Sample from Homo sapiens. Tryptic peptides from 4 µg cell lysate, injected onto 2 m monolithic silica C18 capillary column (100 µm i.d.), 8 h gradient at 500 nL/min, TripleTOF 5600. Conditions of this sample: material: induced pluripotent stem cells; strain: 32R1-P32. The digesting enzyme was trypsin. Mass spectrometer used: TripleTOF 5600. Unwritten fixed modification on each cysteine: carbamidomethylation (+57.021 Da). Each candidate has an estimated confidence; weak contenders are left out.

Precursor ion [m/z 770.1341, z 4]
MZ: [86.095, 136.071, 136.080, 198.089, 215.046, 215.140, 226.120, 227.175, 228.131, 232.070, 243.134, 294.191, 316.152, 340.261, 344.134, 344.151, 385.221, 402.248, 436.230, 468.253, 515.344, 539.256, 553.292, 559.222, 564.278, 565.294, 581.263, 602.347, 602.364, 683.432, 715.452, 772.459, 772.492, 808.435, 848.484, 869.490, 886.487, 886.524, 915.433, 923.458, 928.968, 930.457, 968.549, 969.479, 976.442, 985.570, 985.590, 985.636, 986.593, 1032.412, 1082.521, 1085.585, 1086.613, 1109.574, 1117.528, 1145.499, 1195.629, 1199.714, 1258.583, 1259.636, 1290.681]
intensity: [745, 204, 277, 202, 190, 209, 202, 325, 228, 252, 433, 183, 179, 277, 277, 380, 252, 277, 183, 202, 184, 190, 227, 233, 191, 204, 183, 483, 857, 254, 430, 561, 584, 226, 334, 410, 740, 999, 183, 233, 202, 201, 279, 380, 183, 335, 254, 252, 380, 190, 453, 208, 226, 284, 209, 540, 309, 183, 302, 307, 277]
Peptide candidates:
* ACGYDSLQHLINQNSDYLVNGISLNLR - 0.90
Precursor error: +1.2 ppm
Bond coverage: 9 of 26
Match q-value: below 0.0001
From protein: TELO2-interacting protein 1 homolog (TTI1, O43156)
Position in protein: 681-707
Precursor neutral mass: 3076.507 Da
Residues the ladder does not order: A1-H9, N12-L18, S23-L24, N25-R27
Peak annotations: y3 +NLR (402.248) | y5 +SL (602.364) | y6 +I (715.452) | y7 +G (772.459) | y8 +N (886.524) | y9 +V (985.570) | b9 (1032.412) | b10 +L (1145.499) | b11 +I (1258.583) | y3-NH3 (385.221) | y8-NH3 (869.490) | y9-NH3 (968.549) | immonium L/I (86.095)